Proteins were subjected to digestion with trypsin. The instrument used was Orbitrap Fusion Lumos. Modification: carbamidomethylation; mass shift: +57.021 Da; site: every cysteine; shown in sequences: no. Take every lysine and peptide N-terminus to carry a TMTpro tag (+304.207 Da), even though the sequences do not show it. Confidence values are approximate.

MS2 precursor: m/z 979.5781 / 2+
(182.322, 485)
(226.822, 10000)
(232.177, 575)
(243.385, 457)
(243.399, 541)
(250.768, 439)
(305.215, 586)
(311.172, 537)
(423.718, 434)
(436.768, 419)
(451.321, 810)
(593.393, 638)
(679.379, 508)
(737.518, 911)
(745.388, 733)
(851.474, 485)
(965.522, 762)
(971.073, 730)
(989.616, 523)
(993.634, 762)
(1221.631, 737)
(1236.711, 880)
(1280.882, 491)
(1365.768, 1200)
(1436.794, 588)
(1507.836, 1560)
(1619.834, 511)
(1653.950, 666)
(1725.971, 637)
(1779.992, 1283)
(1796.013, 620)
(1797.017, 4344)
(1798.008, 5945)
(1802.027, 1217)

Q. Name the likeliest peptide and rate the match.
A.
1. KQQNEEAAK (0.99)

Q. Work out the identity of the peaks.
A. b8 = 1507.84; b6 = 1365.77; b1 = 737.52; b5 = 1236.71; y1 = 451.32; y6 = 965.52; b3 = 993.63; y8 = 1221.63; prec-NH3 2+ = 971.07; y3 = 593.39; b7 = 1436.79; whole tag = 305.22; y5 = 851.47

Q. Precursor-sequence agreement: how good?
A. The theoretical value, m/z 979.5780, yields a relative error of +0.1 ppm.